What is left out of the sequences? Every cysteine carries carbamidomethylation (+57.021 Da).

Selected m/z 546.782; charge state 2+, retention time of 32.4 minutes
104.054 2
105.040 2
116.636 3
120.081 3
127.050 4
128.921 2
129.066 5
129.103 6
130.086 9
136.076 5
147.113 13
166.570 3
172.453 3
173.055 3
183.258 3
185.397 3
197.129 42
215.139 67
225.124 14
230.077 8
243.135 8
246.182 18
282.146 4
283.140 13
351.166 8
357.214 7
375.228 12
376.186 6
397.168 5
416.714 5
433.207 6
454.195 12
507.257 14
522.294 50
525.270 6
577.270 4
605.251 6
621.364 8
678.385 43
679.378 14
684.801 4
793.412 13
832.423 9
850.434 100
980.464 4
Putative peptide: EIGDGVFEVK
Confidence in the match: secure
Alternatives: n/a
Modifications: none
Matched intensity: 74%
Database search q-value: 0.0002
Protein: Chaperone protein DnaK (dnaK, A0A0D8FY77)
Position in protein: 182-191
Precursor neutral mass: 1091.549 Da
Termini: one end was not made by the enzyme
Order taken from the database: E1-I2
Fragment annotation: {"120.081": "immonium F", "129.103": "y1-H2O+", "130.086": "y1-NH3+", "147.113": "y1+", "173.055": "int(GD)", "215.139": "a2+", "225.124": "b2-H2O+", "230.077": "int(GDG)", "243.135": "b2+", "246.182": "y2+", "282.146": "b3-H2O+", "357.214": "y3-H2O+", "375.228": "y3+", "376.186": "int(VFE)", "397.168": "b4-H2O+", "416.714": "y8-H2O++", "433.207": "int(GVFE)", "454.195": "b5-H2O+", "522.294": "y4+", "621.364": "y5+", "678.385": "y6+", "793.412": "y7+", "832.423": "y8-H2O+", "850.434": "y8+"}

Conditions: The sample was prepared from Ferrimicrobium acidiphilum DSM 19497. Sample details: strain: DSM 19497; material: cells. Digestion was done with trypsin. These are HCD spectra acquired on Orbitrap Fusion.